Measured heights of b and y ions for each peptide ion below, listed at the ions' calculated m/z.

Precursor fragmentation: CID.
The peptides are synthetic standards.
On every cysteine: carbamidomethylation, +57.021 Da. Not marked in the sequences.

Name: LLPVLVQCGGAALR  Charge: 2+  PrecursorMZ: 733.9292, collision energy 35
227.175	1	b2
288.203	1	y2
324.228	1	b3
352.679	1	y7^2
359.240	3	y3
416.708	1	y8^2
423.297	2	b4
430.277	1	y4
487.299	2	y5
522.785	2	y10^2
536.381	4	b5
544.320	5	y6
572.319	1	y11^2
620.845	100	y12^2
635.449	7	b6
677.387	1	y13^2
704.351	8	y7
763.508	3	b7
832.409	12	y8
923.538	3	b8
931.478	10	y9
980.560	1	b9
1037.581	1	b10
1044.562	5	y10
1108.618	3	b11
1143.630	1	y11
1179.655	2	b12
1240.683	3	y12
1292.740	2	b13

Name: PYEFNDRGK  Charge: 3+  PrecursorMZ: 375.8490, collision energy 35
147.113	2	y1
180.621	16	y3^2
204.134	2	y2
238.135	2	y4^2
261.123	14	b2
295.156	3	y5^2
360.235	17	y3
368.690	14	y6^2
390.166	11	b3
433.212	67	y7^2
461.706	4	b7^2
475.262	10	y4
490.217	4	b8^2
514.743	100	y8^2
537.234	6	b4
589.305	6	y5
651.277	1	b5
736.374	10	y6
766.304	4	b6
865.416	1	y7

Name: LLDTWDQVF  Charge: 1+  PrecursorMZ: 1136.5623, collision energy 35
342.202	1	b3
393.213	1	y3
443.250	1	b4
508.240	1	y4
629.329	5	b5
694.320	3	y5
744.356	10	b6
795.367	3	y6
872.415	20	b7
910.394	2	y7
971.483	100	b8
1023.478	1	y8

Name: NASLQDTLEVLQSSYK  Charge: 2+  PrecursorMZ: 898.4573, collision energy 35
273.119	4	b3
310.176	5	y2
386.203	7	b4
397.208	12	y3
477.251	3	y8^2
484.240	54	y4
514.262	6	b5
533.793	3	y9^2
584.316	1	y10^2
612.299	61	y5
629.289	11	b6
705.859	3	y12^2
725.383	100	y6
730.337	15	b7
762.401	8	y13^2
805.917	17	y14^2
824.451	60	y7
841.436	14	y15^2
843.421	26	b8
953.494	68	y8
972.463	21	b9
1066.578	37	y9
1071.532	47	b10
1167.626	42	y10
1184.616	35	b11
1282.652	61	y11
1312.674	29	b12
1399.706	7	b13
1410.711	51	y12
1486.738	3	b14
1523.795	26	y13
1610.827	9	y14
1649.802	2	b15

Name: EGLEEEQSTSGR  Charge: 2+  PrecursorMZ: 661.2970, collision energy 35
187.071	1	b2
232.140	13	y2
300.155	6	b3
318.159	1	y6^2
319.172	40	y3
420.220	44	y4
429.198	9	b4
447.202	1	y8^2
507.252	100	y5
511.723	7	y9^2
558.241	11	b5
568.265	14	y10^2
635.311	68	y6
687.283	9	b6
764.353	81	y7
815.342	15	b7
893.396	77	y8
902.374	8	b8
1003.421	7	b9
1022.439	32	y9
1090.453	4	b10
1135.523	1	y10
1147.475	1	b11
1192.544	1	y11

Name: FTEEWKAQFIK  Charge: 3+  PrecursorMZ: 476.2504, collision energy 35
147.113	8	y1
204.136	1	y3^2
249.123	16	b2
260.197	62	y2
268.166	1	y4^2
367.732	6	y6^2
378.166	5	b3
407.265	5	y3
411.195	4	b6^2
460.771	60	y7^2
507.209	8	b4
525.293	40	y8^2
535.324	5	y4
584.277	19	b9^2
589.814	100	y9^2
606.361	10	y5
640.338	80	y10^2
640.819	49	b10^2
693.288	7	b5
734.456	2	y6
821.383	3	b6
892.420	1	b7
920.535	1	y7
1020.479	1	b8
1049.578	1	y8
1167.547	1	b9